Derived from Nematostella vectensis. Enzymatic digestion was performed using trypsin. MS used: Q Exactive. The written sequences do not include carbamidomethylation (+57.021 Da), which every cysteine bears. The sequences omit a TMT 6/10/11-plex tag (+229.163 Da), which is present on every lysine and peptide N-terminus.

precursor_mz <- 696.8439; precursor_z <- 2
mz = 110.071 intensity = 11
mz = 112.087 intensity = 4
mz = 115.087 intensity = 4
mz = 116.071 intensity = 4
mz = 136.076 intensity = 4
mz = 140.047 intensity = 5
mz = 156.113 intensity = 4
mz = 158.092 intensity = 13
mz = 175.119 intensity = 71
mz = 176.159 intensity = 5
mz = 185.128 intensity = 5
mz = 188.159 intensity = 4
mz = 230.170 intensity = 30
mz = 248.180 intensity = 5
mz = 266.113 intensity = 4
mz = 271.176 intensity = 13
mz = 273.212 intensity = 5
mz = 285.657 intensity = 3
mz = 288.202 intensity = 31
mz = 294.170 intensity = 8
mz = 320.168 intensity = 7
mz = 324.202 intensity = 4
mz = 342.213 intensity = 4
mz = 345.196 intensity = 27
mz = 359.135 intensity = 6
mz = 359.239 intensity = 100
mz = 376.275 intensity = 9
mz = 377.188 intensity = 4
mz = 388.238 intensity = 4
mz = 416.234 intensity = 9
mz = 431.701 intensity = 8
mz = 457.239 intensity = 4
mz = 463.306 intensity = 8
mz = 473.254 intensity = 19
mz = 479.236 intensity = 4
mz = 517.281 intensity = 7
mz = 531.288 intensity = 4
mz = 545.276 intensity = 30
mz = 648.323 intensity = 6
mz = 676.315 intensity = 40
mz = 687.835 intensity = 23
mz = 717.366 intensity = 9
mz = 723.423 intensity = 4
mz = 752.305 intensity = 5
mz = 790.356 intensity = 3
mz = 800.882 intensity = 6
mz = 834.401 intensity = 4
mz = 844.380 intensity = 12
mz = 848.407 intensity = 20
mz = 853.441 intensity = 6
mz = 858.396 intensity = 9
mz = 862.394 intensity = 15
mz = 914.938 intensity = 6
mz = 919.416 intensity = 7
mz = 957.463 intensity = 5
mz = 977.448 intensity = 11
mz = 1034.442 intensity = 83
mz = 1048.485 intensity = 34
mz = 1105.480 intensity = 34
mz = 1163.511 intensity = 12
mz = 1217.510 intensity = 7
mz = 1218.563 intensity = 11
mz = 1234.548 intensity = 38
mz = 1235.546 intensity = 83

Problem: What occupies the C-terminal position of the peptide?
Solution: Arginine, R.

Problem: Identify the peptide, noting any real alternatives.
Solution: {"DAEMWGDALR": "secure"}

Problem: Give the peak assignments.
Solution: 359.239 (y3), 1034.442 (b7), 175.119 (y1), 676.315 (b4), 1105.480 (b8), 1048.485 (y9), 288.202 (y2), 545.276 (b3), 230.170 (whole tag), 345.196 (b1), 687.835 (precursor-H2O(2+)), 848.407 (y7), 862.394 (b5), 158.092 (y1-NH3), 271.176 (y2-NH3), 844.380 (b5-H2O), 1218.563 (b9), 977.448 (y8), 717.366 (y6), 416.234 (b2), 517.281 (a3), 919.416 (b6), 648.323 (a4), 359.135 (int(WGD)), 185.128 (int(AL)), 388.238 (a2), 531.288 (y5), 342.213 (y3-NH3), 112.087 (Imm-R-NH3), 457.239 (y4-NH3), 834.401 (a5)

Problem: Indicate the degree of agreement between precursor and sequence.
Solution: The deviation from the calculated m/z of 696.8426 is +1.9 ppm.

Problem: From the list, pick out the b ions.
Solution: b1, b2, b3, b4, b5, b6, b7, b8 and b9.

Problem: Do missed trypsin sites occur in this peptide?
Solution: No missed cleavages.